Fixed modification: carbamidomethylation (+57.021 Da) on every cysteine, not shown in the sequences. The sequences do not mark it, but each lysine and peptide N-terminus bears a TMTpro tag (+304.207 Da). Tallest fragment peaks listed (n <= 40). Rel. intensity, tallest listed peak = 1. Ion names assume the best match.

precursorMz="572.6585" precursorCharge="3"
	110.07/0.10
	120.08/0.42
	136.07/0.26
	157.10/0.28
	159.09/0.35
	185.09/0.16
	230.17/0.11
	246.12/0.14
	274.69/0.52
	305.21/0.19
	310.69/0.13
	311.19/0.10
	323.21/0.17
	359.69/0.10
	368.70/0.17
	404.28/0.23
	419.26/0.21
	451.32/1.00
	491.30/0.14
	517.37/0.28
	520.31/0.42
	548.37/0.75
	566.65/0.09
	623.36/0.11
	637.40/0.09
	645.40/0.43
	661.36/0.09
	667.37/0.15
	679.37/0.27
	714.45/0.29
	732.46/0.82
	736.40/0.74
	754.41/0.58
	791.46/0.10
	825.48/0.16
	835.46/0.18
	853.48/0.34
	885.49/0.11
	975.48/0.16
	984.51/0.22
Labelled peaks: 451.32 y1, 548.37 y2, 274.69 y2++, 732.46 y4, 419.26 b1, 520.31 b2, 667.37 b3, 754.41 b4, 853.48 b5, 984.51 b6, 714.45 y4-H2O, 736.40 b4-H2O, 835.46 b5-H2O, 825.48 a5, 566.65 prec-H2O+++, 157.10 internal PS-CO, 185.09 internal PS, 120.08 F immonium, 305.21 tag ion
Call: NTFSVMPSPK
Estimated confidence: 0.99
Elemental formula: C65[13C]14H128N14[15N]4O21S; Calculated monoisotopic mass: 1714.9573 Da; Precursor error: -2.1 ppm; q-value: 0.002; Neutral mass: 1714.954 Da; Termini: one end was not made by the enzyme

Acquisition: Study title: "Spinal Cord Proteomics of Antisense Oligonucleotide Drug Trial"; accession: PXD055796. This one is from Homo sapiens. Proteolytic enzyme: trypsin. Fragment spectra were generated by HCD and measured on Orbitrap Astral.